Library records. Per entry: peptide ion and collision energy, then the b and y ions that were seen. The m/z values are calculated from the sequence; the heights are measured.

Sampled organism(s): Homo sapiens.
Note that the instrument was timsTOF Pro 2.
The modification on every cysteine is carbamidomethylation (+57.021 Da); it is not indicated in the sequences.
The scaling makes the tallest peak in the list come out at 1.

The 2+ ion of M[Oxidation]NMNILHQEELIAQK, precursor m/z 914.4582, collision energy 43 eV
    620.253; 1.00 = b5
    701.419; 0.97 = y6
    1256.540; 0.92 = b10
    1095.579; 0.83 = y9
    459.293; 0.79 = y4
    870.396; 0.52 = b7

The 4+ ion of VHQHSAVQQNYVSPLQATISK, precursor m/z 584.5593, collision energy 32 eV
    519.314; 1.00 = y5
    444.228; 0.95 = b8^2
    565.279; 0.87 = b10^2
    508.257; 0.78 = b9^2
    429.258; 0.68 = y8^2
    646.810; 0.64 = b11^2
    502.252; 0.54 = b4
    647.372; 0.54 = y6
    724.891; 0.47 = y13^2
    944.541; 0.46 = y9
    448.277; 0.46 = y4
    759.390; 0.45 = b7
    857.509; 0.45 = y8
    380.198; 0.44 = b7^2
    365.193; 0.38 = b3
    1043.609; 0.38 = y10
    1129.550; 0.35 = b10
    1015.507; 0.34 = b9
    472.774; 0.33 = y9^2
    887.448; 0.31 = b8
    760.456; 0.30 = y7
    237.135; 0.27 = b2
    660.321; 0.25 = b6
    944.477; 0.24 = b17^2
    838.454; 0.21 = y15^2
    589.284; 0.19 = b5
    234.145; 0.07 = y2

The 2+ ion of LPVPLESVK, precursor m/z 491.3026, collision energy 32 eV
    672.393; 1.00 = y6
    771.461; 0.75 = y7
    211.144; 0.37 = b2
    310.213; 0.34 = b3
    575.340; 0.23 = y5

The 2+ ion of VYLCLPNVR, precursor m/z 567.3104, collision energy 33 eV
    758.398; 1.00 = y6
    871.482; 0.90 = y7
    598.367; 0.61 = y5
    485.283; 0.58 = y4
    376.223; 0.41 = b3
    388.230; 0.41 = y3
    263.139; 0.35 = b2
    1034.545; 0.32 = y8

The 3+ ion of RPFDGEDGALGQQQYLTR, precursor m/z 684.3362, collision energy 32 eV
    808.431; 1.00 = y6
    497.259; 1.00 = y8^2
    831.879; 0.99 = b15^2
    473.207; 0.84 = b9^2
    993.511; 0.83 = y8
    686.318; 0.70 = b13^2
    680.373; 0.66 = y5
    276.167; 0.60 = y2
    874.369; 0.59 = b8
    437.688; 0.58 = b8^2
    1106.595; 0.58 = y9
    389.251; 0.57 = y3
    945.406; 0.54 = b9
    254.161; 0.45 = b2
    1371.629; 0.44 = b13
    702.321; 0.40 = b6
    888.421; 0.39 = b16^2
    516.257; 0.38 = b4
    622.289; 0.35 = b12^2
    1058.490; 0.35 = b10
    1243.570; 0.34 = b12
    936.490; 0.33 = y7
    552.314; 0.32 = y4
    409.177; 0.28 = b7^2
    401.230; 0.27 = b3
    1115.512; 0.15 = b11

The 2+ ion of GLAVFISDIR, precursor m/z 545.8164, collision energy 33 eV
    750.414; 1.00 = y6
    603.346; 0.45 = y5
    288.203; 0.41 = y2
    490.262; 0.37 = y4
    403.230; 0.28 = y3
    849.483; 0.27 = y7
    488.287; 0.26 = b5
    920.520; 0.20 = y8

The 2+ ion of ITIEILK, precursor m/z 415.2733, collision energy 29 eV
    716.455; 1.00 = y6
    502.324; 0.92 = y4
    615.408; 0.85 = y5
    457.266; 0.71 = b4
    215.139; 0.60 = b2
    260.197; 0.58 = y2
    373.281; 0.51 = y3
    570.350; 0.47 = b5

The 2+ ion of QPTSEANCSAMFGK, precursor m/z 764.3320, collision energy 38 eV
    728.321; 1.00 = b7
    482.243; 0.96 = y4
    914.386; 0.55 = y8
    351.203; 0.52 = y3
    800.343; 0.48 = y7
    1324.530; 0.48 = b12
    985.423; 0.45 = y9
    204.134; 0.27 = y2
    640.312; 0.19 = y6

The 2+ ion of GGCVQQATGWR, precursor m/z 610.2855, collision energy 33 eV
    590.305; 1.00 = y5
    846.422; 0.62 = y7
    718.363; 0.58 = y6
    945.490; 0.50 = y8
    519.267; 0.46 = y4
    374.149; 0.41 = b4
    418.220; 0.40 = y3
    630.266; 0.33 = b6
    275.081; 0.24 = b3
    502.208; 0.23 = b5
    701.304; 0.22 = b7
    1105.521; 0.21 = y9
    802.351; 0.10 = b8

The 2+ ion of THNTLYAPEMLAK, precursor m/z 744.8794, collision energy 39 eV
    688.370; 1.00 = y6
    239.114; 0.99 = b2
    1027.484; 0.94 = b9
    454.204; 0.80 = b4
    567.289; 0.76 = b5
    922.470; 0.72 = y8
    462.274; 0.68 = y4
    730.352; 0.66 = b6
    1158.525; 0.65 = b10
    759.407; 0.64 = y7
    353.157; 0.63 = b3
    801.389; 0.56 = b7
    1035.554; 0.40 = y9
    1250.645; 0.32 = y11
    1136.602; 0.26 = y10

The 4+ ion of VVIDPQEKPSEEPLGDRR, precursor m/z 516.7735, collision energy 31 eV
    578.291; 1.00 = y10^2
    357.206; 0.60 = y6^2
    642.339; 0.54 = y11^2
    706.860; 0.53 = y12^2
    503.268; 0.52 = y4
    842.448; 0.49 = y7
    331.220; 0.43 = y2
    427.255; 0.39 = b4
    529.765; 0.38 = y9^2
    876.929; 0.33 = y15^2
    819.416; 0.29 = y14^2
    611.819; 0.29 = b11^2
    770.889; 0.28 = y13^2
    909.504; 0.28 = b8
    486.249; 0.24 = y8^2
    616.353; 0.21 = y5
    547.298; 0.20 = b10^2
    446.247; 0.18 = y3
    713.405; 0.18 = y6
    312.228; 0.17 = b3
    1222.631; 0.12 = b11

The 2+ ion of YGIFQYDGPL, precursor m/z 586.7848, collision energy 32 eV
    944.415; 1.00 = b8
    221.092; 0.75 = b2
    609.303; 0.64 = b5
    692.325; 0.62 = y6
    334.176; 0.61 = b3
    286.176; 0.59 = y3
    564.266; 0.55 = y5
    772.366; 0.54 = b6
    887.393; 0.54 = b7
    229.155; 0.52 = y2
    481.245; 0.40 = b4
    401.203; 0.30 = y4

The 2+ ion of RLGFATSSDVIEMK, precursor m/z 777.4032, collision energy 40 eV
    278.153; 1.00 = y2
    407.196; 0.67 = y3
    520.280; 0.46 = y4
    935.458; 0.32 = b9
    646.367; 0.31 = b6
    1034.526; 0.30 = b10

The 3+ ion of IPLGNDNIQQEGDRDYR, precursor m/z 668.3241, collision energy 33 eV
    338.182; 1.00 = y2
    840.372; 0.61 = y14^2
    896.914; 0.46 = y15^2
    519.734; 0.31 = y8^2
    305.159; 0.29 = y4^2
    697.326; 0.28 = y11^2
    583.763; 0.27 = y9^2
    811.861; 0.25 = y13^2
    945.440; 0.24 = y16^2
    324.228; 0.24 = b3
    495.293; 0.23 = b5
    453.209; 0.22 = y3
    833.395; 0.19 = b15^2
    724.362; 0.17 = b7
    910.401; 0.15 = y7
    610.320; 0.12 = b6
    640.305; 0.04 = y10^2
    609.310; 0.02 = y4